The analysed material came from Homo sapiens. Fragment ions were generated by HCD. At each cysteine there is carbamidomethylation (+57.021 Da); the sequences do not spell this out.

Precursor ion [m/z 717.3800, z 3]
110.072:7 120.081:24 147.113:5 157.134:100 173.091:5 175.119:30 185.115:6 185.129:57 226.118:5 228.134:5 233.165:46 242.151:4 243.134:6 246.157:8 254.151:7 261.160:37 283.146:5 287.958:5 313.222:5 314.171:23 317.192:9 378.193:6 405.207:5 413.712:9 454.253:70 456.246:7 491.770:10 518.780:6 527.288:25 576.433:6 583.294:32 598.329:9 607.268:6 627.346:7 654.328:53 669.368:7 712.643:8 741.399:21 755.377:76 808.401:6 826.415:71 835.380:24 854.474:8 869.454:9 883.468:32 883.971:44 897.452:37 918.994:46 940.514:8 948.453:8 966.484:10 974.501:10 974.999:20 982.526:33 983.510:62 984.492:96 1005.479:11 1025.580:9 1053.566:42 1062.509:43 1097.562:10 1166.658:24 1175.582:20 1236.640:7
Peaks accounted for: 175.119 y1; 246.157 y2; 317.192 y3; 454.253 y4; 583.294 y5; 654.328 y6; 755.377 y7; 378.193 y7^2; 826.415 y8; 413.712 y8^2; 897.452 y9; 984.492 y10; 1097.562 y11; 854.474 b7; 982.526 b8; 491.770 b8^2; 1053.566 b9; 527.288 b9^2; 1166.658 b10; 627.346 b11^2; 283.146 y5-18^2; 808.401 y8-18; 966.484 y10-18; 1236.640 b11-17; 157.134 int AL-28; 173.091 int AT; 185.129 int AL; 242.151 int LQ; 110.072 H immonium
Possible sequences:
* (+43.01)-REGQARLQALSAATAEHAAR [99%]
Modified residues: carbamylation on the N-terminus
Chemical formula: C87H148N34O30
Theoretical neutral mass: 2149.1101 Da
Bonds covered: 13 of 19
From protein: Ras association domain-containing protein 7 (RASSF7, Q02833)
Position in protein: 187-206
Taxon: Homo sapiens
Measured neutral mass: 2149.118 Da